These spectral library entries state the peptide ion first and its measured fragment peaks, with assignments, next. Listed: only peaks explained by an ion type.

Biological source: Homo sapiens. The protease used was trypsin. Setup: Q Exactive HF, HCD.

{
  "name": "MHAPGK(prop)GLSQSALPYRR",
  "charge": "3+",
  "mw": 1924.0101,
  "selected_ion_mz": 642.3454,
  "peakList": {"175.120": [95, "y(1)"], "181.108": [34, "int HA-CO"], "209.104": [68, "int HA"], "241.112": [71, "a(2)"], "269.107": [573, "b(2)"], "322.133": [31, "b(3)-H2O"], "339.202": [19, "int PGK(prop)"], "340.144": [296, "b(3)"], "509.311": [13, "int PGK(prop)GL"], "529.300": [46, "y(14)^3+"], "552.978": [23, "y(15)^3+"], "574.313": [45, "y(4)-NH3"], "591.334": [27, "y(4)"], "598.664": [54, "y(16)^3+"], "624.348": [36, "y(11)^2+"], "716.406": [24, "y(12)^2+"], "744.920": [81, "y(13)^2+"], "784.441": [19, "y(14)-H2O^2+"], "784.938": [59, "y(14)-NH3^2+"], "793.446": [999, "y(14)^2+"], "819.961": [53, "y(15)-H2O^2+"], "820.452": [56, "y(15)-NH3^2+"], "828.965": [548, "y(15)^2+"], "897.487": [39, "y(16)^2+"], "1060.559": [19, "y(9)-NH3"]}
}
Probability: 90%